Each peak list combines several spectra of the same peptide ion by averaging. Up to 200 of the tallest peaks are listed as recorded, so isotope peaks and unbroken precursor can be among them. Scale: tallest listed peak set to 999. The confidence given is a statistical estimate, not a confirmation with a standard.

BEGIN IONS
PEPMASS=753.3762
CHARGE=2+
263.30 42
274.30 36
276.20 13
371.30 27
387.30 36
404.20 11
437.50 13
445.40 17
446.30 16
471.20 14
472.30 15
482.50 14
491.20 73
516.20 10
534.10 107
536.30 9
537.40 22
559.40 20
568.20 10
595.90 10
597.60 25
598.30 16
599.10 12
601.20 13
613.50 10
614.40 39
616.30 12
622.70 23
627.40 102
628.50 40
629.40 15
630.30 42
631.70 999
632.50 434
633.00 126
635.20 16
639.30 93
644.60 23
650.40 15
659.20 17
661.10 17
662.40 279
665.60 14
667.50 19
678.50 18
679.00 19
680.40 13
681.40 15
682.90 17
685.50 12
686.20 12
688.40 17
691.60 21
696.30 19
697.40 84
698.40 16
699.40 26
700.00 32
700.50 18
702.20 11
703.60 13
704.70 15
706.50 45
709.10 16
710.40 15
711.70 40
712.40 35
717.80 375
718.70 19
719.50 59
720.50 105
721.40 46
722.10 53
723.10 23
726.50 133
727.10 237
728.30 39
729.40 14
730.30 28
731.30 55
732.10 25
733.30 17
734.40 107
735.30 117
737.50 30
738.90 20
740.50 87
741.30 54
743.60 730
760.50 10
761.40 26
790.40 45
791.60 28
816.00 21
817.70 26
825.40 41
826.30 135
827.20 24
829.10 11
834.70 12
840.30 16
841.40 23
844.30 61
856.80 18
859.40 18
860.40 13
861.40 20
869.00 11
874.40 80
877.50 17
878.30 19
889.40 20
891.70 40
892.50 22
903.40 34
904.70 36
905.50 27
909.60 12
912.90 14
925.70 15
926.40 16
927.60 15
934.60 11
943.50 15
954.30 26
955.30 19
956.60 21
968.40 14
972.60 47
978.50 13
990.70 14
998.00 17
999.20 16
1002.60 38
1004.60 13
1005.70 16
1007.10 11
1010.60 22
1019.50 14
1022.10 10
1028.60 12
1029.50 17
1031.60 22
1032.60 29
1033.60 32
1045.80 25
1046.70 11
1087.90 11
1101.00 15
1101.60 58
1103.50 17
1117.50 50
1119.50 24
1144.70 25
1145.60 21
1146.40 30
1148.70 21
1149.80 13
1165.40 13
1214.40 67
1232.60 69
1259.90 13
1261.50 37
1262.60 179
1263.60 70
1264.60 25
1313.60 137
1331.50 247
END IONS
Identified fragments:
- y2, 274.30
- y3, 387.30
- y4, 534.10
- y5, 662.40
- y6, 761.40
- y7, 874.40
- y8, 1002.60
- y9, 1117.50
- y10^2, 639.30
- b7, 844.30
- b8, 972.60
- b9, 1119.50
- b10, 1232.60
- b11, 1331.50
- b6-18, 727.10
- b7-18, 826.30
- b8-18, 954.30
- b11-18, 1313.60
- b8-18 M+1, 955.30
Possible peptides:
* EVC(+57.02)DQLVQM(+15.99)LVR: confident
Modifications: carbamidomethylation on C3 and oxidation on M9
Calculated monoisotopic mass: 1504.7378 Da
Matched intensity: 21%
Protein match: Protein HGH1 homolog (hgh1, Q10498)
Protein positions: 320-331
Protein's organism: Schizosaccharomyces pombe

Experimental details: Organism(s): Schizosaccharomyces pombe. Fragmented by CID. Expect fragment mass errors of up to 0.5 m/z.